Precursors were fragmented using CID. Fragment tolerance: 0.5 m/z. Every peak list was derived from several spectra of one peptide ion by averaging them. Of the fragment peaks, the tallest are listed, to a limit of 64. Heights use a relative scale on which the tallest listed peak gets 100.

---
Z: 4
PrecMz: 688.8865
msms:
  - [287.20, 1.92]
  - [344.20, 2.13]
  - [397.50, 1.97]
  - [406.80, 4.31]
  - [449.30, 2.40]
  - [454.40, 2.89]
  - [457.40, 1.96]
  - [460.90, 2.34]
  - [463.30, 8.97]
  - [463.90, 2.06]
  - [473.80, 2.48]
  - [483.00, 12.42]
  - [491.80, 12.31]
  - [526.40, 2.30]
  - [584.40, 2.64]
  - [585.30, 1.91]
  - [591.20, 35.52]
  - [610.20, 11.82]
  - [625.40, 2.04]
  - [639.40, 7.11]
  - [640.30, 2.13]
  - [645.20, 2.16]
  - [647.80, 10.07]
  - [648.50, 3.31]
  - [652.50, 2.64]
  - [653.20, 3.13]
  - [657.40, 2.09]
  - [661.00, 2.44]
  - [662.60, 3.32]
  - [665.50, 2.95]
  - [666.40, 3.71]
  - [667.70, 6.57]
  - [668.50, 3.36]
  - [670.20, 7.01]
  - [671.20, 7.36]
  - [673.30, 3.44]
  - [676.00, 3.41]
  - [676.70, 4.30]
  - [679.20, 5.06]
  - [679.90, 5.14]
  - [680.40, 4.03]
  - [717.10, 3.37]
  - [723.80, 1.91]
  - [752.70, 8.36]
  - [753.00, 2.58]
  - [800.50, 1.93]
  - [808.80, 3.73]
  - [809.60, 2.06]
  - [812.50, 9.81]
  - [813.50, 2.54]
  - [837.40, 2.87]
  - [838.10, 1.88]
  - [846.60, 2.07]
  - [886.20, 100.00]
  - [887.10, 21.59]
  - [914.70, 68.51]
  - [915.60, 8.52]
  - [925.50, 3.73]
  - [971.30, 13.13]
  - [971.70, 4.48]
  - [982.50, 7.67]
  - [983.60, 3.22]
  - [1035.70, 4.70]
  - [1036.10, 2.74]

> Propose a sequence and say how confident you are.
TGKPLSVELGPGLAETIYDGIQRPLK
Probability correct: 99%

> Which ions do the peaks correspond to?
* 752.70 = y13 2+
* 886.20 = y16 2+
* 591.20 = y16 3+
* 914.70 = y17 2+
* 610.20 = y17 3+
* 971.30 = y18 2+
* 647.80 = y18 3+
* 1035.70 = y19 2+
* 287.20 = b3
* 584.40 = b6
* 812.50 = b8
* 925.50 = b9
* 463.30 = b9 2+
* 982.50 = b10
* 491.80 = b10 2+
* 625.40 = b13 2+
* 661.00 = b14 2+
* 666.40 = b7-NH3
* 483.00 = b10-H2O 2+
* 813.50 = b8 iso1
* 983.60 = b10 iso1

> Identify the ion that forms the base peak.
It is y16 2+ at m/z 886.20: the last 16 residues (PGLAETIYDGIQRPLK), charge 2+.

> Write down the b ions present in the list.
b3, b6, b8, b9, b10, b13 and b14.

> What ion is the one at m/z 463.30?
The ion observed at m/z 463.30 is b9 2+. It represents the first 9 residues (TGKPLSVEL), charge 2+.